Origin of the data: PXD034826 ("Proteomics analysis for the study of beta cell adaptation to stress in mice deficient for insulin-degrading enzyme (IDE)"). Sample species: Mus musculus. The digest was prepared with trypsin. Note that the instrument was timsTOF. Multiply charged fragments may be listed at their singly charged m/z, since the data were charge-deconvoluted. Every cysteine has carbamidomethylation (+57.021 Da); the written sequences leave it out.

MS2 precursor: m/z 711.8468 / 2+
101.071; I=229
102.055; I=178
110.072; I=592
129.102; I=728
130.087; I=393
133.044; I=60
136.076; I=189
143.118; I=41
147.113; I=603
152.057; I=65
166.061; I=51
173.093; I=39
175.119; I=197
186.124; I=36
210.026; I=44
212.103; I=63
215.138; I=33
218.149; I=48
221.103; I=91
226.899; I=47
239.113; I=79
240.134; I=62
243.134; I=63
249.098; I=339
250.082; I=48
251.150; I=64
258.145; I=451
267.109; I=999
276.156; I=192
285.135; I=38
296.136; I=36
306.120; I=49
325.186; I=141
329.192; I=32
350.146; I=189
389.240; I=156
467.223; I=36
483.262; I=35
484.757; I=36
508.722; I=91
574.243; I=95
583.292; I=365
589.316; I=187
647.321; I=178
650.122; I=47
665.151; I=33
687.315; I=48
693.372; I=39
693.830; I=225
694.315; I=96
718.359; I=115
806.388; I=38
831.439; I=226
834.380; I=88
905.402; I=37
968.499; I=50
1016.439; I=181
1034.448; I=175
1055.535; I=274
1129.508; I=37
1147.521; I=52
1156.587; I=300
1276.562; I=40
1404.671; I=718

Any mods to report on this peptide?
No reportable modification.

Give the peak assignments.
- 147.113: y1
- 276.156: y2
- 389.240: y3
- 589.316: y5
- 718.359: y6
- 831.439: y7
- 968.499: y8
- 484.757: y8²⁺
- 1055.535: y9
- 1156.587: y10
- 647.321: y11²⁺
- 267.109: b2
- 834.380: b7
- 905.402: b8
- 1034.448: b9
- 1147.521: b10
- 1276.562: b11
- 129.102: y1-H2O
- 130.087: y1-NH3
- 258.145: y2-H2O
- 249.098: b2-H2O
- 350.146: b3-H2O
- 574.243: b5-H2O
- 687.315: b6-H2O
- 1016.439: b9-H2O
- 508.722: b9-H2O²⁺
- 1129.508: b10-H2O
- 102.055: a1
- 239.113: a2
- 215.138: LE-CO internal
- 243.134: LE internal
- 251.150: HL internal
- 467.223: SHLE internal
- 110.072: Imm-H

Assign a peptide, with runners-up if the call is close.
- EHTSHLEAELEK [99%]

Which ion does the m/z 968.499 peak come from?
m/z 968.499 is labelled y8, which refers to the last 8 residues (HLEAELEK), charge 1+.

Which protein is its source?
Ribosome-binding protein 1 (Rrbp1, Q99PL5), residues 1395 to 1406.

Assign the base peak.
Ion b2 is the peak at m/z 267.109: the first 2 residues (EH), charge 1+.